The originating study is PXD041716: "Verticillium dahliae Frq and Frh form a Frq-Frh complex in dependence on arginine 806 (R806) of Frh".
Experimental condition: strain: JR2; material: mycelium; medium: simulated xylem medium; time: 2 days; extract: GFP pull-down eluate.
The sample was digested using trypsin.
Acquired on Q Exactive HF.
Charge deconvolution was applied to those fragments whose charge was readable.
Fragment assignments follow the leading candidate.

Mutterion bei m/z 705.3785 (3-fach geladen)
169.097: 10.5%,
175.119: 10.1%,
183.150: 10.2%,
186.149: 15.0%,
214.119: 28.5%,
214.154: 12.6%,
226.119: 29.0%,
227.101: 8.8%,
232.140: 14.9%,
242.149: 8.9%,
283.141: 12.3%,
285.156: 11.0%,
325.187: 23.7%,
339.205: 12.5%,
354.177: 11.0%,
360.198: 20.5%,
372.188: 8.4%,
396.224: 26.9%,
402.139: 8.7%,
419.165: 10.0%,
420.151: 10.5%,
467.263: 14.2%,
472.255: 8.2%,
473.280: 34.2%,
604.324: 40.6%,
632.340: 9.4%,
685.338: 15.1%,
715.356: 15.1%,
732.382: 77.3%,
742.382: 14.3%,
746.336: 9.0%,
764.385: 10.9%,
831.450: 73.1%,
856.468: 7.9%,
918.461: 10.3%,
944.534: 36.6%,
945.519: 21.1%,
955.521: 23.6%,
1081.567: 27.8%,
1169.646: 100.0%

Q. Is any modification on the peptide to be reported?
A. Nope.

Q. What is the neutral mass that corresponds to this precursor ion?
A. 2113.114 Da = 3 × (m/z − 1.00728).

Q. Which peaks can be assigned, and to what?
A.
y1	175.119
y2	232.140
y3	360.198
y4	473.280
y5	604.324
y6	732.382
y8	944.534
y10	1169.646
b3	214.119
b4	285.156
b5	372.188
b7	632.340
y6-NH3	715.356
b5-H2O	354.177
b6-H2O	467.263
int QL-CO	214.154
int PQ	226.119
int QL	242.149
int PQL	339.205
int LVQM	472.255

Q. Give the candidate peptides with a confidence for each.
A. AAAASIFAQNPQLVQMIQGR
Conf.: secure

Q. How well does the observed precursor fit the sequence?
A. Taking 705.3774 as the calculated m/z, the error equals +1.6 ppm.

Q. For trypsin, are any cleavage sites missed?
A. None.

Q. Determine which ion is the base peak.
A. m/z 1169.646 is identified as y10, representing the last 10 residues (PQLVQMIQGR), charge 1+.

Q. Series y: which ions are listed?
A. y1, y2, y3, y4, y5, y6, y8 and y10.